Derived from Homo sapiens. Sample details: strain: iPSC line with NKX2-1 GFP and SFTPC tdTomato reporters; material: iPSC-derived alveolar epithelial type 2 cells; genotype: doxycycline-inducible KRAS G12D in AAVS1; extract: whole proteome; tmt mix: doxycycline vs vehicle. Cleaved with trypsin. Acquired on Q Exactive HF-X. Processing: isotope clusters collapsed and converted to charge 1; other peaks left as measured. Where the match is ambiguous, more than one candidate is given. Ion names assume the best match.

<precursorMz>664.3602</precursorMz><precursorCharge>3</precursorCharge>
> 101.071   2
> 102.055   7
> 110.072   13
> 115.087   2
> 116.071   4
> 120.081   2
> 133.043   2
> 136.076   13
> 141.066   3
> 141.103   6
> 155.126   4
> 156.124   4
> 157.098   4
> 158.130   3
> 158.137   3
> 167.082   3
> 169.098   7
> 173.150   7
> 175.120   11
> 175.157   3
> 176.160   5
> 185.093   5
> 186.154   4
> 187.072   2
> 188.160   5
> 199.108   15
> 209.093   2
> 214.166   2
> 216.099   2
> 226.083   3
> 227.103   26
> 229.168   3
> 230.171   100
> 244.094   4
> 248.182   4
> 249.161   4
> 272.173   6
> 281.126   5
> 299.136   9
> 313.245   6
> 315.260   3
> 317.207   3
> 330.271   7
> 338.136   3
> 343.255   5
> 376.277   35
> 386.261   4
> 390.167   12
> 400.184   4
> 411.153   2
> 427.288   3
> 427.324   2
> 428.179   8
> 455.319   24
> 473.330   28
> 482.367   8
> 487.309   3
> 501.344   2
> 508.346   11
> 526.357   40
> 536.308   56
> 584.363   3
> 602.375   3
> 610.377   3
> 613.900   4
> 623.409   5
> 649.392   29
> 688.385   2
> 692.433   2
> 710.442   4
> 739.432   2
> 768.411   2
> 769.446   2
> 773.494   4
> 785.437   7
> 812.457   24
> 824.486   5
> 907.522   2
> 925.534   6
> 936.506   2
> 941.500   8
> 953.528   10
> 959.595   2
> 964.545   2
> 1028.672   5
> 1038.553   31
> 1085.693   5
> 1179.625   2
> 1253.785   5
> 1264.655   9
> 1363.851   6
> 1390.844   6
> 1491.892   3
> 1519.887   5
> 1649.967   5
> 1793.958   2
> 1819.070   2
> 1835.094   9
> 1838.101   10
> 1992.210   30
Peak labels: 376.277 = y1 +K(tmt), 536.308 = y2 +C(cam), 649.392 = y3 +L, 812.457 = y4 +Y, 941.500 = y5 +E, 1038.553 = y6 +P, 455.319 = b2 +K(tmt)P, 526.357 = b3 +A, 623.409 = b4 +P, 710.442 = b5 +S, 824.486 = b6 +N, 953.528 = b7 +E, 1179.625 = b9 +PE, 508.346 = b3-H2O, 692.433 = b5-H2O, 936.506 = b7-NH3, 330.271 = a1, 427.324 = a2, 925.534 = a7, 281.126 = PSN-H2O internal, 299.136 = PSN internal, 390.167 = PEY internal, 428.179 = PSNE internal, 102.055 = Imm-E, 133.043 = Imm-C(cam), 136.076 = Imm-Y, 230.171 = whole tag
Interpretation: K(tmt)PAPSNEPEYLC(cam)K(tmt)
Match probability: 99%
Also possible: nothing close
Modifications: a TMT 6/10/11-plex tag on K1, carbamidomethylation on C12 and a TMT 6/10/11-plex tag on K13
Elemental formula: C83[13C]8H145N19[15N]2O26S
Calculated monoisotopic mass: 1990.0599 Da
Precursor error: -0.6 ppm
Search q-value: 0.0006
Protein match: Chromodomain-helicase-DNA-binding protein 2 (CHD2, O14647)
Position in protein: 404-416
Precursor neutral mass: 1990.059 Da